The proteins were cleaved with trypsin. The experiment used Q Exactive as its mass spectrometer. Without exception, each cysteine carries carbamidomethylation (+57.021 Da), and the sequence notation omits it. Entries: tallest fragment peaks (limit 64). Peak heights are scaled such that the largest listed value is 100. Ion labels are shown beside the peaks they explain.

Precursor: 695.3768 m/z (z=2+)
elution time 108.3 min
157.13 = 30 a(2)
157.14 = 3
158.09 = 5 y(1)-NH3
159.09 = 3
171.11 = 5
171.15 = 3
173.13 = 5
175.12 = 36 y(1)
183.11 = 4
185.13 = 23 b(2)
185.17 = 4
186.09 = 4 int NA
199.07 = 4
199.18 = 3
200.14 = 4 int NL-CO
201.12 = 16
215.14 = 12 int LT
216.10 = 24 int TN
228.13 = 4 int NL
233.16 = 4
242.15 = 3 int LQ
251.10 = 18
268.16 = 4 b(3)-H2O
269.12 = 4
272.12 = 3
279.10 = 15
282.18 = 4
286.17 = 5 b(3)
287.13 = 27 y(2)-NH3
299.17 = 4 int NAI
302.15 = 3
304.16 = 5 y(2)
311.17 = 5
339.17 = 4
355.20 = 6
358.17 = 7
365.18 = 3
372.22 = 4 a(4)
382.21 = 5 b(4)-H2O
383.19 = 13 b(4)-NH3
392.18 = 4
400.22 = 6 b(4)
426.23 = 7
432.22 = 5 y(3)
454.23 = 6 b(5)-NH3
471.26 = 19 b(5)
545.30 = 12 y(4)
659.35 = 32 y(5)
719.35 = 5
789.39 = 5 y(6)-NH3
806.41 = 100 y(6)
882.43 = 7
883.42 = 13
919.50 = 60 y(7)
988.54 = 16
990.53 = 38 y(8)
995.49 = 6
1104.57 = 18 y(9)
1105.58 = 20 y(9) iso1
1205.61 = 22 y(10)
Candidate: ALTNAIFNLQER - 0.99
Modified residues: none
Elemental formula: C61H100N18O19
Monoisotopic mass: 1388.7412 Da
Error: -1.6 ppm
Share of listed intensity explained: 75%
Neutral mass: 1388.739 Da